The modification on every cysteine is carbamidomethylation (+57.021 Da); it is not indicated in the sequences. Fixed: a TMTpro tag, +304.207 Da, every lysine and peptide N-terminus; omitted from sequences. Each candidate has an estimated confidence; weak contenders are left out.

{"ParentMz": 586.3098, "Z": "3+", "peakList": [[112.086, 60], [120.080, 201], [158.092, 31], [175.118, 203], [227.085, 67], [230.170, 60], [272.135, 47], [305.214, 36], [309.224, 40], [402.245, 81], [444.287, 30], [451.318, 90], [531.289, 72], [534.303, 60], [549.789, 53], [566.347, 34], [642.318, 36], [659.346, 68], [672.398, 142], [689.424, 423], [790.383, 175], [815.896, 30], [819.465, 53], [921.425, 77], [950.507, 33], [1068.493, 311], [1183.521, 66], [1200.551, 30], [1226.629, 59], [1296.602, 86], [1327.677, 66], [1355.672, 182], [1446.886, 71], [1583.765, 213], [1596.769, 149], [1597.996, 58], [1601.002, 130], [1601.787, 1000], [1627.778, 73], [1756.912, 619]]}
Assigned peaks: 175.118 y1, 402.245 y3, 531.289 y4, 659.346 y5, 790.383 y6, 921.425 y7, 1068.493 y8, 1183.521 y9, 1296.602 y10, 689.424 b3, 549.789 b6++, 1226.629 b7, 1355.672 b8, 158.092 y1-NH3, 272.135 y2-NH3, 642.318 y5-NH3, 672.398 b3-NH3, 819.465 b4-NH3, 950.507 b5-NH3, 1327.677 a8, 1756.912 precursor, 112.086 immonium R-NH3, 120.080 immonium F, 305.214 intact tag
Best match: RLDFMMQELNR
Est. probability: 99%
Close rivals: n/a
Modifications: only the fixed ones
Chemical formula: C69[13C]7H126N20[15N]2O21S2
Matched intensity: 60%
Backbone bonds with an ion: 9 of 10
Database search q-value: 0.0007
Residues whose order the peaks leave open: L9-N10

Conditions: Digested with trypsin. The mass spectrometer was Orbitrap Exploris 480. Processing: isotope clusters collapsed and converted to charge 1; other peaks left as measured.